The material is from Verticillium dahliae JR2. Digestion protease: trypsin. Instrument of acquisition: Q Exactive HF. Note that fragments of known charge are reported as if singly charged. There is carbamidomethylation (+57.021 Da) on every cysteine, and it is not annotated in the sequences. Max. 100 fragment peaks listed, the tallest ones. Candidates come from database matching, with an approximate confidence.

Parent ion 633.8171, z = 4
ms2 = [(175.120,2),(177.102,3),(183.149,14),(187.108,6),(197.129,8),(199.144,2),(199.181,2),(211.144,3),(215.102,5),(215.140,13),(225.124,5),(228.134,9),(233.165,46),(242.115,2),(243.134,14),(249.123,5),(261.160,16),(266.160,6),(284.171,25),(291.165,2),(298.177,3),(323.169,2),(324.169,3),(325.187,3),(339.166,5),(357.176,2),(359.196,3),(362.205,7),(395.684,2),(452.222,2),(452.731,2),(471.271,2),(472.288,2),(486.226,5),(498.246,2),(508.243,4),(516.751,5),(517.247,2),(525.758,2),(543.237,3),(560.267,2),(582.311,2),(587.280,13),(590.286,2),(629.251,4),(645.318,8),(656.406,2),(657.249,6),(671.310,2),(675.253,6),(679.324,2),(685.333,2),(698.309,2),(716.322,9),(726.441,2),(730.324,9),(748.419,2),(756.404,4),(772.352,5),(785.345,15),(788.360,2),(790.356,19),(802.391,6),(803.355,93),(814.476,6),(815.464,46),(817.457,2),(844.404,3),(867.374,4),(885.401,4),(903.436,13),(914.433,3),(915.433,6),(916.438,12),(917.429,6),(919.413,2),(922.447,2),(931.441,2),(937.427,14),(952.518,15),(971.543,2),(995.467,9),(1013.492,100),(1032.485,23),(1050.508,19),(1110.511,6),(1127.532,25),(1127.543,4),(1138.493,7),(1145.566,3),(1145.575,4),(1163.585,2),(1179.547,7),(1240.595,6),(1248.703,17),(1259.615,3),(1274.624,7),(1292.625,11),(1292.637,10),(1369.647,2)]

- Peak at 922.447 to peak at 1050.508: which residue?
  Observed 128.061, residue mass 128.059, matched to glutamine (Q).

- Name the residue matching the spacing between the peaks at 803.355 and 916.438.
  Gap of 113.083 observed, consistent with residue mass 113.084 for leucine or isoleucine (L/I).

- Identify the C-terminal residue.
  Residue: lysine (K).

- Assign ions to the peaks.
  [(183.149, "int PL-CO"), (211.144, "int PL"), (215.140, "int IE-CO"), (225.124, "int IE-H2O"), (228.134, "int IN"), (233.165, "a2+"), (243.134, "int IE"), (249.123, "int FT"), (261.160, "b2+"), (266.160, "y2-H2O+"), (284.171, "y2+"), (298.177, "int PLS"), (325.187, "int INP"), (339.166, "int EIN-H2O"), (357.176, "int EIN"), (362.205, "b3+"), (452.731, "b8-H2O++"), (486.226, "y4+"), (498.246, "y9-H2O++"), (516.751, "b9-H2O++"), (517.247, "b9-NH3++"), (525.758, "b9++"), (582.311, "b10++"), (587.280, "y5+"), (685.333, "y12++"), (698.309, "y6-H2O+"), (716.322, "y6+"), (785.345, "y7-H2O+"), (803.355, "y7+"), (916.438, "y8+"), (922.447, "b8+"), (995.467, "y9-H2O+"), (1013.492, "y9+"), (1032.485, "b9-H2O+"), (1050.508, "b9+"), (1110.511, "y10-NH3+"), (1127.532, "y10+"), (1127.543, "y20-H2O++"), (1145.575, "b10-H2O+"), (1163.585, "b10+"), (1240.595, "y11+"), (1274.624, "b11-H2O+"), (1292.637, "b11+"), (1369.647, "y12+")]

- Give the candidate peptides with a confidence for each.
  IFTEKDSTQIEINPLSETSDHK
Match confidence: 0.99
Lower-ranked matches: none

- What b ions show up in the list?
  b2, b3, b8, b9, b10 and b11.

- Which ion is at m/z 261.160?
  The peak at m/z 261.160 is b2+: the first 2 residues (IF), charge 1+.

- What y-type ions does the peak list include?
  y2, y4, y5, y6, y7, y8, y9, y10, y11 and y12.

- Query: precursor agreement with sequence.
  theoretical_mz=633.8171; error=+0.1 ppm.